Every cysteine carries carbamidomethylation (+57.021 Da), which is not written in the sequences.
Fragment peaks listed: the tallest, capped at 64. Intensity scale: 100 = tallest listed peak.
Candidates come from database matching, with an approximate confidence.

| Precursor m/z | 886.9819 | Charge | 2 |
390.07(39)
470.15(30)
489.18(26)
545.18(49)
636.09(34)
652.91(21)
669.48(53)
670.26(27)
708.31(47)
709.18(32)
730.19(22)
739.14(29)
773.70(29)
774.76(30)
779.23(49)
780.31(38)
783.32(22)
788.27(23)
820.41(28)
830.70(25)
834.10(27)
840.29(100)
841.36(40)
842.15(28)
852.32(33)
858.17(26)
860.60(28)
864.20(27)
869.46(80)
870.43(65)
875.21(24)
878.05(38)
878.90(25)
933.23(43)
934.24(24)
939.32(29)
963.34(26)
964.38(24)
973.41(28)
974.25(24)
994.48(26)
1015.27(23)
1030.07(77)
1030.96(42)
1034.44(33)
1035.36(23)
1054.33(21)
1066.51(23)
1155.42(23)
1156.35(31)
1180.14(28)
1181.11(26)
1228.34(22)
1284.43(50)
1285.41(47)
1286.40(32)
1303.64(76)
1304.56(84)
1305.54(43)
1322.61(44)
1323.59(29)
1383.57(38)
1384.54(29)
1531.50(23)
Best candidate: IINEPTAAALAYGLNNK
Reliability: 99%
PTMs: none
Chemical formula: C79H129N21O25
Explained intensity: 19%
Bond coverage: 7 of 16
Measured neutral mass: 1771.949 Da
Residues whose order the peaks leave open: N3-E4, P5-A7, A9-L10, G13-K17
Explained peaks: y5 at 545.18, y6 at 708.31, y7 at 779.23, y9 at 963.34, y10 at 1034.44, y13 at 1303.64, y15(2+) at 773.70, b4 at 470.15, b10 at 994.48, precursor-H2O(2+) at 878.05, y10+i at 1035.36

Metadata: Proteolysis: trypsin. The technique used to fragment the peptides was CID. MS2 resolution: low (0.5 m/z tolerance).